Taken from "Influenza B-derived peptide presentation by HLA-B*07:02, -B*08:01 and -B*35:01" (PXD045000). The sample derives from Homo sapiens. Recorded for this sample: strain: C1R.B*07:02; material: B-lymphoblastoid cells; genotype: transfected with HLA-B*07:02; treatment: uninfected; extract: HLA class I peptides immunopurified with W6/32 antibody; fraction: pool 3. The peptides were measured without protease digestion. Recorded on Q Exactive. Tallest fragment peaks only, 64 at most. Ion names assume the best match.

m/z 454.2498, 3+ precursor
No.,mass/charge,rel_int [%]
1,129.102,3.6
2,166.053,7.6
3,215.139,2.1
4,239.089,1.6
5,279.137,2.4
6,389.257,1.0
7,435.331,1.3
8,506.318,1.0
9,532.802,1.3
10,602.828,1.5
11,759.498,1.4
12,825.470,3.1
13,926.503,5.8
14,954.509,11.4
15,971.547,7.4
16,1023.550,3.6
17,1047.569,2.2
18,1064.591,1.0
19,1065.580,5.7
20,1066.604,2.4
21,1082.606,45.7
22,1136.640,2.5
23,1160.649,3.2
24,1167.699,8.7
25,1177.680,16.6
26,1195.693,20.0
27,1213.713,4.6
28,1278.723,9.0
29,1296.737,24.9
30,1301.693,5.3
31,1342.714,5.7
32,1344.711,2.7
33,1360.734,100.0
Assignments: {"y1 +M(+15.99)": 166.05, "y2 +L": 279.14, "y10++": 602.83, "b7": 825.47, "b8 +E": 954.51, "b9 +K": 1082.61, "b10 +L": 1195.69, "y2-CH4SO": 215.14, "b4-NH3": 506.32, "b9-H2O": 1064.59, "b9-NH3": 1065.58, "b9-H2O++": 532.80, "b10-H2O": 1177.68, "a10": 1167.70, "prec": 1360.73}
Best candidate: RPRLTSNEKLM(+15.99)
Estimated probability: 99%
Share of listed intensity explained: 72% | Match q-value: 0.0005 | Observed mass: 1359.728 Da